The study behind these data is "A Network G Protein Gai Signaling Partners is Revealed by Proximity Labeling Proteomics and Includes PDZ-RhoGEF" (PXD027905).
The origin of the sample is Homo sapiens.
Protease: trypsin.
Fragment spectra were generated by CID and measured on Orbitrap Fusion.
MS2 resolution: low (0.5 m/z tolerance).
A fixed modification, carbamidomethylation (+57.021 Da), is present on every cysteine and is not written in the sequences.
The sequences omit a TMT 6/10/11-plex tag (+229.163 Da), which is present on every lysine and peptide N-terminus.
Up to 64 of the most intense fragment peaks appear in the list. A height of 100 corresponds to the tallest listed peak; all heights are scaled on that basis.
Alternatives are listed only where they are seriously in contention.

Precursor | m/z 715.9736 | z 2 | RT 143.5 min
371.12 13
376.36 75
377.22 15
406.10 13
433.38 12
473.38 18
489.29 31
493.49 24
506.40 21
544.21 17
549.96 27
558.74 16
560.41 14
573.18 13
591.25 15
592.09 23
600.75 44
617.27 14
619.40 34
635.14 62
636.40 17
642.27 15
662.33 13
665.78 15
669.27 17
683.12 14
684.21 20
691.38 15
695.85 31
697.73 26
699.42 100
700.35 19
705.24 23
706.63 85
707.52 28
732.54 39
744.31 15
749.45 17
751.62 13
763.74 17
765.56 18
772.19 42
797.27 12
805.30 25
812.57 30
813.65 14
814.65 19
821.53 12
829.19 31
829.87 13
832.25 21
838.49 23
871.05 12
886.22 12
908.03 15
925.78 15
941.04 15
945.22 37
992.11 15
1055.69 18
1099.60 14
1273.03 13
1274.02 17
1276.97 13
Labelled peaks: 699.42 y4, 706.63 prec-H2O++, 376.36 y1, 732.54 b4, 619.40 b3, 489.29 y2, 812.57 y5, 506.40 b2, 700.35 y4 13C, 1055.69 b7, 925.78 y6, 591.25 a3, 813.65 y5 13C
Best match: FELLPILK
Posterior probability: 0.99
PTMs: only the fixed ones; Monoisotopic mass: 1429.9314 Da; Explained intensity: 33%; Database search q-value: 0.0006; Source protein: Zinc finger protein 654 (ZNF654, Q8IZM8); Organism: Homo sapiens; Precursor neutral mass: 1429.933 Da